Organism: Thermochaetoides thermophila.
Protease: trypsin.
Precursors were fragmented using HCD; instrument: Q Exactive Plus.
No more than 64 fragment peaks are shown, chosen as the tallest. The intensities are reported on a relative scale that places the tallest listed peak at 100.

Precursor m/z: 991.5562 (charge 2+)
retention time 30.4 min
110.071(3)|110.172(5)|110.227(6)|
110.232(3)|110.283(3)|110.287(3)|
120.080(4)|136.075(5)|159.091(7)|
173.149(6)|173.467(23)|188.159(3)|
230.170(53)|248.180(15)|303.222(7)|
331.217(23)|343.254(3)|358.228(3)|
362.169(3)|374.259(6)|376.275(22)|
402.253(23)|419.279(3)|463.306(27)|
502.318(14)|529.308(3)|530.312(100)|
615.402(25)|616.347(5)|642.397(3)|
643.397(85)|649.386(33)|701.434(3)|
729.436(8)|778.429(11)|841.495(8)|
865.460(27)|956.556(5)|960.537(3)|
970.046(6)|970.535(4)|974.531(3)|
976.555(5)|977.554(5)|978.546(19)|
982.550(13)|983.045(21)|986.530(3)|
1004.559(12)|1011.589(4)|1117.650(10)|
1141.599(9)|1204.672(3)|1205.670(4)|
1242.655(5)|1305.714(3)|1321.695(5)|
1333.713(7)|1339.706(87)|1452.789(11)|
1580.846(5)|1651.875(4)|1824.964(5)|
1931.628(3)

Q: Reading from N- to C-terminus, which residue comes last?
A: K (lysine).

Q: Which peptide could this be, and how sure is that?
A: [+229.1629]-TAQLPTYLSEWSK[+229.1629]
Conf.: 99%

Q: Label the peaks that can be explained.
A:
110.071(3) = n/a|110.172(5) = n/a|110.227(6) = n/a|
110.232(3) = n/a|110.283(3) = n/a|110.287(3) = n/a|
120.080(4) = n/a|136.075(5) = immonium Y|159.091(7) = immonium W|
173.149(6) = n/a|173.467(23) = n/a|188.159(3) = n/a|
230.170(53) = intact tag|248.180(15) = n/a|303.222(7) = a1|
331.217(23) = b1|343.254(3) = n/a|358.228(3) = n/a|
362.169(3) = internal PTY|374.259(6) = a2|376.275(22) = y1|
402.253(23) = b2|419.279(3) = n/a|463.306(27) = y2|
502.318(14) = a3|529.308(3) = n/a|530.312(100) = b3|
615.402(25) = a4|616.347(5) = n/a|642.397(3) = n/a|
643.397(85) = b4|649.386(33) = y3|701.434(3) = n/a|
729.436(8) = n/a|778.429(11) = y4|841.495(8) = b6|
865.460(27) = y5|956.556(5) = n/a|960.537(3) = y6-H2O|
970.046(6) = n/a|970.535(4) = n/a|974.531(3) = n/a|
976.555(5) = n/a|977.554(5) = n/a|978.546(19) = y6|
982.550(13) = precursor-H2O 2+|983.045(21) = precursor-NH3 2+|986.530(3) = n/a|
1004.559(12) = b7|1011.589(4) = n/a|1117.650(10) = b8|
1141.599(9) = y7|1204.672(3) = b9|1205.670(4) = b9 isotope|
1242.655(5) = y8|1305.714(3) = a10|1321.695(5) = y9-H2O|
1333.713(7) = b10|1339.706(87) = y9|1452.789(11) = y10|
1580.846(5) = y11|1651.875(4) = y12|1824.964(5) = n/a|
1931.628(3) = n/a

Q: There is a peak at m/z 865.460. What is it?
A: m/z 865.460 is labelled y5, which refers to the last 5 residues (SEWSK), charge 1+.

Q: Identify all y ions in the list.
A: y1, y2, y3, y4, y5, y6, y7, y8, y9, y10, y11 and y12.

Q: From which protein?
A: Putative chromatin structure remodeling complex protein (CTHT_0037900, G0S882, Chaetomium thermophilum), residues 656 to 668.